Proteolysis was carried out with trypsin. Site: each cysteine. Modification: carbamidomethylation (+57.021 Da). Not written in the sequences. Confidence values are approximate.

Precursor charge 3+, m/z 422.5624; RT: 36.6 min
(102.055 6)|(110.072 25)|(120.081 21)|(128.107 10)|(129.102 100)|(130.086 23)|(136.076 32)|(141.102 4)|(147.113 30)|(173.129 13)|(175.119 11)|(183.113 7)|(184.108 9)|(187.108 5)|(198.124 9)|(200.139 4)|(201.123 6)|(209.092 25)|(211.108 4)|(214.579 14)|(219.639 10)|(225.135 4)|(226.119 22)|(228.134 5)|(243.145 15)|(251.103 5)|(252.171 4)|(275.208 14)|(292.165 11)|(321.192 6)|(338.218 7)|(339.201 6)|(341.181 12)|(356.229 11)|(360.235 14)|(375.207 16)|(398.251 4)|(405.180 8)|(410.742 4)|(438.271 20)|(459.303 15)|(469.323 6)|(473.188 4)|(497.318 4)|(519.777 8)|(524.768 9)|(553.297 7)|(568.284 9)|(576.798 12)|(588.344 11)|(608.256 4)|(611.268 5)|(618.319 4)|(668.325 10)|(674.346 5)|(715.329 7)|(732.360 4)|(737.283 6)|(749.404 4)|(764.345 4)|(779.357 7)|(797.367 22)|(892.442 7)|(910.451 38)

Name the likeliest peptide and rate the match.
  INKLEDDYKK (high, 99%)

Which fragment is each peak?
imm. E at 102.055, y1-H2O at 129.102, y1-NH3 at 130.086, imm. Y at 136.076, y1 at 147.113, a2 at 200.139, b2-NH3 at 211.108, y3^2 at 219.639, b2 at 228.134, y2 at 275.208, b3-H2O at 338.218, b3-NH3 at 339.201, b3 at 356.229, y3 at 438.271, int(LEDD) at 473.188, y8^2 at 519.777, y4 at 553.297, y9-NH3^2 at 568.284, y9^2 at 576.798, y5 at 668.325, y6-H2O at 779.357, y6 at 797.367, y7-H2O at 892.442, y7 at 910.451